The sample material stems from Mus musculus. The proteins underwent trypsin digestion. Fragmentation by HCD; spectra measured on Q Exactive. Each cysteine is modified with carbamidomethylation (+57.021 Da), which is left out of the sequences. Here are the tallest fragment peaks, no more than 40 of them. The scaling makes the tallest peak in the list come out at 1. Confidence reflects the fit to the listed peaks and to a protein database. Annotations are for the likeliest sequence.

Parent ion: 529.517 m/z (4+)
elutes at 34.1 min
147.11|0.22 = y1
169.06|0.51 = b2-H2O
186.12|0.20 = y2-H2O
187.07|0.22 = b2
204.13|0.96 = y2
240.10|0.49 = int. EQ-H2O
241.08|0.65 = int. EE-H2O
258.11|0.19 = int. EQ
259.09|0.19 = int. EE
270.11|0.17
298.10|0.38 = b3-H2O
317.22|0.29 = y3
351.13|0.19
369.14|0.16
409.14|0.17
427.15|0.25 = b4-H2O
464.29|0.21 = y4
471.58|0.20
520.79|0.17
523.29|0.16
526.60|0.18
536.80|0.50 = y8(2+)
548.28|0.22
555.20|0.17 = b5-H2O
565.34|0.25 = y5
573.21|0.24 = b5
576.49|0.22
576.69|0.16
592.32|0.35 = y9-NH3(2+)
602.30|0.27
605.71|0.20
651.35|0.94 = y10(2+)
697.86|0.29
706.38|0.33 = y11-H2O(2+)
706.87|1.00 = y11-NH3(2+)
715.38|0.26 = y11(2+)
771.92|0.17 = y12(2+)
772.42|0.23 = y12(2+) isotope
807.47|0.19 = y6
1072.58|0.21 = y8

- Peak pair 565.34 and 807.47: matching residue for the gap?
  The peaks are 242.13 apart, matching lysine (K) with a diglycine remnant of ubiquitin with residue mass 242.14.

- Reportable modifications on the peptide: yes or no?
  Yes, as follows: a diglycine remnant of ubiquitin on K12.

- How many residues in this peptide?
  Residue count: 17.

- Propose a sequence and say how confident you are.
  EGEEQLQTQHQK(gg)TFIGK
Conf.: near certain, 99%

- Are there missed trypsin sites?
  The peptide contains none.